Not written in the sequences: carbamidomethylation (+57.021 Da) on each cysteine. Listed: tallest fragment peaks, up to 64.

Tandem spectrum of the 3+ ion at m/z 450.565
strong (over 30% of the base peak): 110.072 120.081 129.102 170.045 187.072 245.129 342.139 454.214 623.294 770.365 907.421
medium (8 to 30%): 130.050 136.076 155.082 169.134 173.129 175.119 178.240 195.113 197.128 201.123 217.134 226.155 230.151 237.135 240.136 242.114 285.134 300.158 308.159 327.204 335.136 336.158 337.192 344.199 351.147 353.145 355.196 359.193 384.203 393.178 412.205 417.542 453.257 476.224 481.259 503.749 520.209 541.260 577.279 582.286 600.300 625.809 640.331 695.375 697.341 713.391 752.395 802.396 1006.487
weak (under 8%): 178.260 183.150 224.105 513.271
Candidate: VPFVHFFD[-18.0106]GFR - fairly high, 85%
Theoretical neutral mass: 1348.6717 Da
Backbone bonds with an ion: 8 of 10
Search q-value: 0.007
Matched peaks: 175.119 is y1, 476.224 is y4, 623.294 is y5, 770.365 is y6, 907.421 is y7, 454.214 is y7++, 1006.487 is y8, 503.749 is y8++, 577.279 is y9++, 625.809 is y10++, 417.542 is y10+++, 197.128 is b2, 344.199 is b3, 355.196 is b6-H2O++, 169.134 is a2, 384.203 is internal-FVH, 481.259 is internal-PFVH, 110.072 is imm H, 120.081 is imm F

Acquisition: The sample was obtained from Moorella thermoacetica ATCC 39073. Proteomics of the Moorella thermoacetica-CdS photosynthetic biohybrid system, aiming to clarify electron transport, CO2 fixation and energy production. Experimental condition: strain: ATCC 39073. Protein digestion was performed with trypsin. The spectra come from Orbitrap Fusion Lumos, and fragmentation was by HCD.